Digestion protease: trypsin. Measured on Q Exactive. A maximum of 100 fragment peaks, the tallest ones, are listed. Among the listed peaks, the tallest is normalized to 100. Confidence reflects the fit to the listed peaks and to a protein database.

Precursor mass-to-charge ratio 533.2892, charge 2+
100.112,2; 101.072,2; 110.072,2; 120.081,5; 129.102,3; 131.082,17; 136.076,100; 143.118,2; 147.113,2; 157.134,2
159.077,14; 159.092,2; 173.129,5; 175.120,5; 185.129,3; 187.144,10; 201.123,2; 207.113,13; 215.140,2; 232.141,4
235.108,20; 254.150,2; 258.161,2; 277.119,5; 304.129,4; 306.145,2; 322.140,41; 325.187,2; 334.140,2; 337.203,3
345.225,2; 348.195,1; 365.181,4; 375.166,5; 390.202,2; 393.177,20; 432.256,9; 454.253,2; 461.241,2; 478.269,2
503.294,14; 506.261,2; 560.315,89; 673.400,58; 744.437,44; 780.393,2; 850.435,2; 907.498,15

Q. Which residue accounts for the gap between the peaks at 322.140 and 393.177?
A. The gap is 71.037, which matches alanine (A), residue mass 71.037.

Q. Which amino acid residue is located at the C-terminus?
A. Arginine, R.

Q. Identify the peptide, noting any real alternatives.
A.
1. SAYALGASLGR, 99%

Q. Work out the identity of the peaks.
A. y1 175.12; y2 232.14; y3 345.23; y4 432.26; y5 503.29; y6 560.32; y7 673.40; y7^2+ 337.20; y8 744.44; y9 907.50; y9^2+ 454.25; b2 159.08; b3 322.14; b4 393.18; b5 506.26; b3-H2O 304.13; b4-H2O 375.17; a2 131.08; a4 365.18; a5 478.27; int(AL-CO) 157.13; int(SL-CO) 173.13; int(AL) 185.13; int(SL) 201.12; int(AY-CO) 207.11; int(AY) 235.11; int(AYA) 306.15; int(YAL) 348.20; Imm-Y 136.08